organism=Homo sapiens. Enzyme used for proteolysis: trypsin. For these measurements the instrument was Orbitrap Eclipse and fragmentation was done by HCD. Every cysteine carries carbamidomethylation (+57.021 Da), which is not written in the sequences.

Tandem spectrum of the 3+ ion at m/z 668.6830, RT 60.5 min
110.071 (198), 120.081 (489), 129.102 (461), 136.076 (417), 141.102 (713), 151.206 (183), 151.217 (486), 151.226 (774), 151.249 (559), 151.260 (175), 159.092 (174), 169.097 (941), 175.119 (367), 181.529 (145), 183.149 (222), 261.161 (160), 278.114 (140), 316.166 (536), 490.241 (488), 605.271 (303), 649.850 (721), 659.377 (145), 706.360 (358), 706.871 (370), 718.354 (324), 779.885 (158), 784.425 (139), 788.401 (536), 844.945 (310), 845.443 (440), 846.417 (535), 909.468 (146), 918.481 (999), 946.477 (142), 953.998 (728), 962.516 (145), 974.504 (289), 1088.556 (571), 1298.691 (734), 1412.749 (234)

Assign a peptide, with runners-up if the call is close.
PAFLYNPLNKQIDWER
Estimated confidence: confident
Lower-ranked matches: none

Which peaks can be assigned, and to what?
y1 = 175.119, y3 = 490.241, y4 = 605.271, y5 = 718.354, y6 = 846.417, y7 = 974.504, y8 = 1088.556, y10 = 1298.691, y10(2+) = 649.850, y11 = 1412.749, y11(2+) = 706.871, y12(2+) = 788.401, y13(2+) = 844.945, y14(2+) = 918.481, y15(2+) = 953.998, b2 = 169.097, b3 = 316.166, b6 = 706.360, y12-NH3(2+) = 779.885, y14-H2O(2+) = 909.468, a2 = 141.102, int. FL = 261.161, int. YN = 278.114, immonium F = 120.081, immonium Y = 136.076, immonium W = 159.092, y13(2+) isotope = 845.443